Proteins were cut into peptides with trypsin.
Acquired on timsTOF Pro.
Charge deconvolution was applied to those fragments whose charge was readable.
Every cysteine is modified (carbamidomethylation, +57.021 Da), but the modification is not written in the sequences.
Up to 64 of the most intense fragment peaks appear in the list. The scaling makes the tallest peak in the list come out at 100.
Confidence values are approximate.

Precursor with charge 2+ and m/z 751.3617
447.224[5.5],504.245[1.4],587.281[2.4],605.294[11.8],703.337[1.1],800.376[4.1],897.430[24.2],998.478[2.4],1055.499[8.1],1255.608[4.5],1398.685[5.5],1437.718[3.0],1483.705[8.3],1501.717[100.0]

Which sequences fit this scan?
1) M(+15.99)VK(+72.02)GTPPPSDQEK - 0.90

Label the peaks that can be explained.
  800.376 y7+
  897.430 y8+ +P
  998.478 y9+ +T
  1055.499 y10+ +G
  1255.608 y11+ +K(+72.02)
  447.224 b3+ +M(+15.99)VK(+72.02)
  504.245 b4+ +G
  605.294 b5+ +T
  587.281 b5-H2O+
  1501.717 prec+

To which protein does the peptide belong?
Serine beta-lactamase-like protein LACTB, mitochondrial (Lactb, Q9EP89), residues 239 to 251.